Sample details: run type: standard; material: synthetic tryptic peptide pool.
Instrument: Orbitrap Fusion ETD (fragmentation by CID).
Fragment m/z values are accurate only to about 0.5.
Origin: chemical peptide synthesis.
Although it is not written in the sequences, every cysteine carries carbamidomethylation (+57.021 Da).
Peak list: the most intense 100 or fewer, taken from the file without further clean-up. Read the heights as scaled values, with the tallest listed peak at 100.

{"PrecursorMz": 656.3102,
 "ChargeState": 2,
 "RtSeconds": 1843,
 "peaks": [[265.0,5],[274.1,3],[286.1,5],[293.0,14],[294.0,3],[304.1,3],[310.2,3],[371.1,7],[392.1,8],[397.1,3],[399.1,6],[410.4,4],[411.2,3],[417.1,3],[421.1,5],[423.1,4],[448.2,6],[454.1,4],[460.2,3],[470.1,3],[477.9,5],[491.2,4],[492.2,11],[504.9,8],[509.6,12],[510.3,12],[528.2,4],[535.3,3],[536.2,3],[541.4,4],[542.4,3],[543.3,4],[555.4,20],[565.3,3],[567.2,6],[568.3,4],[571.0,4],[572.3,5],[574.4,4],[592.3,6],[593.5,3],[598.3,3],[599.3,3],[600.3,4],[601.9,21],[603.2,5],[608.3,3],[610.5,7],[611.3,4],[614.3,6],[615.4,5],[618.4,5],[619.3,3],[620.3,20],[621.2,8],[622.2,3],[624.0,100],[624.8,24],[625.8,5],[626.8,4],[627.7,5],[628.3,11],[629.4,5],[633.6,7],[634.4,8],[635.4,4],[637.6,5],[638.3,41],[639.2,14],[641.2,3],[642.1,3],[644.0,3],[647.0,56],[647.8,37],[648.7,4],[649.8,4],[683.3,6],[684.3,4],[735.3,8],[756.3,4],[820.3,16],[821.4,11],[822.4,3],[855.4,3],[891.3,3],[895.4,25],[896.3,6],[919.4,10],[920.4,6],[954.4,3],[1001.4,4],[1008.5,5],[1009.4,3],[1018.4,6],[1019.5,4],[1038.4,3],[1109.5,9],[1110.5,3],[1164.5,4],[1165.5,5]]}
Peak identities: y2 (274.1), y3 (421.1), y4 (492.2), y5 (620.3), y6 (735.3), y7 (895.4), y8 (1008.5), y8(2+) (504.9), y9 (1109.5), y9(2+) (555.4), b2 (304.1), b3 (417.1), b6 (820.3), b7 (891.3), b8 (1038.4), b2-H2O (286.1), b3-H2O (399.1), precursor-H2O(2+) (647.0), y5 iso1 (621.2), b6 iso1 (821.4), y7 iso1 (896.3), y8 iso1 (1009.4), y9 iso1 (1110.5)
Best match: (ac)-CTICDKAFVR
Estimated probability: 0.90
Mods: acetylation on the N-terminus; Chemical formula: C55H90N16O17S2; Mass error: -4.0 ppm; Matched intensity: 29%; Cleavages seen: 8 of 9; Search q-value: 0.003